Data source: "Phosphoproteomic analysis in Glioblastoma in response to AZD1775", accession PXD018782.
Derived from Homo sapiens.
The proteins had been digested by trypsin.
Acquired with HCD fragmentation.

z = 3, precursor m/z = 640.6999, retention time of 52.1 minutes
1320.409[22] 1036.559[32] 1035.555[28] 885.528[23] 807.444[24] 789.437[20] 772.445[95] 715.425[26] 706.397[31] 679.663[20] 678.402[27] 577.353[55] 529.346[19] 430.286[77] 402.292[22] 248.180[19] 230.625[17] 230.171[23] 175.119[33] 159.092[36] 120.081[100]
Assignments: imm(F) = 120.081, y6 = 772.445, b2 = 430.286, b3 = 577.353, imm(W) = 159.092, y1 = 175.119, b7 isotope = 1036.559, b4 = 706.397, b7 = 1035.555, a4 = 678.402, y5 = 715.425, b5 = 807.444, y7 = 885.528, tag ion = 230.171, a2 = 402.292, b5-H2O = 789.437, y4 = 529.346
Rank 1: [TMT6plex]-TVFETLDIGWQLLR
Est. probability: 0.99
PTMs: a TMT 6/10/11-plex tag on the N-terminus; Elemental formula: C87[13C]4H143N20[15N]O24; Theoretical neutral mass: 1919.0719 Da; Precursor error: +3.1 ppm; Bond coverage: 9 of 13; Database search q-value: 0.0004; Protein match: V-type proton ATPase subunit B, brain isoform (ATP6V1B2, P21281); Species: Homo sapiens; Neutral mass: 1919.078 Da